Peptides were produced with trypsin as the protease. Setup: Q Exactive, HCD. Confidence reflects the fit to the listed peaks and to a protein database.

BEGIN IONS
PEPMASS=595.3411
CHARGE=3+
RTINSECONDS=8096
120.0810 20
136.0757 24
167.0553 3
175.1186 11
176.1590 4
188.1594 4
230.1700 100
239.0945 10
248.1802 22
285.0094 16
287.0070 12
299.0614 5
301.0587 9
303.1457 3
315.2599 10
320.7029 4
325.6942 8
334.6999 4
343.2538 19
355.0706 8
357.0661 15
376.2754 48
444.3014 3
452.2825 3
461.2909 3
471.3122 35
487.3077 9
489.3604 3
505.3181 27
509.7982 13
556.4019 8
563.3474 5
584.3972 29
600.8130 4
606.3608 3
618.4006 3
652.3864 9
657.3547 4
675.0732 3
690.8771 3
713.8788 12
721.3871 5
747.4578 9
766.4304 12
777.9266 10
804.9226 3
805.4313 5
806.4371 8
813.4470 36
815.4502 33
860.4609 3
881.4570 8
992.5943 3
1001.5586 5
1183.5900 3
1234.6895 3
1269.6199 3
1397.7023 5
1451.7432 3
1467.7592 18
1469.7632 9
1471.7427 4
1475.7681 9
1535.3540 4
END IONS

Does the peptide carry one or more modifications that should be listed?
Yes, a TMT 6/10/11-plex tag on the N-terminus and a TMT 6/10/11-plex tag on K10.

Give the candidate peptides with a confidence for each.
{"(tmt)-LQIYRDNFEK(tmt)": "99%"}

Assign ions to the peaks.
120.0810 [imm. F]; 136.0757 [imm. Y]; 230.1700 [cleaved tag]; 315.2599 [a1]; 343.2538 [b1]; 376.2754 [y1]; 452.2825 [b5²⁺]; 471.3122 [b2]; 487.3077 [y2-H2O]; 505.3181 [y2]; 509.7982 [b6²⁺]; 556.4019 [a3]; 584.3972 [b3]; 600.8130 [y7²⁺]; 652.3864 [y3]; 657.3547 [y8²⁺]; 721.3871 [y9²⁺]; 747.4578 [b4]; 766.4304 [y4]; 881.4570 [y5]; 1001.5586 [b6-NH3]; 1183.5900 [y7-NH3]

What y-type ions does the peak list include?
y1, y2, y3, y4, y5, y7, y8 and y9.